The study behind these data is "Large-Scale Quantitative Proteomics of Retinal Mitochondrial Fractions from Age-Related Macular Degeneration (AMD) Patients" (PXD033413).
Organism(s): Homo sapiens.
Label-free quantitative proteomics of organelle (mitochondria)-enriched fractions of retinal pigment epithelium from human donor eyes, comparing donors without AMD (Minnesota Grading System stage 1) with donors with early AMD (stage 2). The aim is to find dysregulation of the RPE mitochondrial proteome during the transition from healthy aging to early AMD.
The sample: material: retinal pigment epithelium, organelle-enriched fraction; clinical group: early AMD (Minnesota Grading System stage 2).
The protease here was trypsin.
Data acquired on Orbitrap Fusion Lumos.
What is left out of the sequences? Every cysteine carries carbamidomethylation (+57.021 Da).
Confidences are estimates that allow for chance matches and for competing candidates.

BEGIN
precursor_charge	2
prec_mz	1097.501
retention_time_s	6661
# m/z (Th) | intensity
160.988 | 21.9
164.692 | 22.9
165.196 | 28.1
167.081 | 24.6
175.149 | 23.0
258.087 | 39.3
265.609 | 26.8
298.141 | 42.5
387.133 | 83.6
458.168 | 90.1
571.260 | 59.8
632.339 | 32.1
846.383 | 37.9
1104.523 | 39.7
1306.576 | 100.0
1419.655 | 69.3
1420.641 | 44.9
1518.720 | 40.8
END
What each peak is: 632.34 [y6] | 1104.52 [y10] | 1306.58 [y12] | 1419.66 [y13] | 1518.72 [y14]
First choice: VDDSTGTVISDVEEDAGELSR (confidence 0.90)
PTMs: none | Elemental formula: C88H144N24O41 | Calculated mass: 2192.9921 Da | Intensity explained: 34% | Bonds covered: 5 of 20 | Protein match: Afadin- and alpha-actinin-binding protein (SSX2IP, Q9Y2D8) | Protein positions: 303-323 | Taxon: Homo sapiens | Precursor neutral mass: 2192.987 Da | Residues whose order the peaks leave open: V1-T7, S10-D11, V12-D15, A16-R21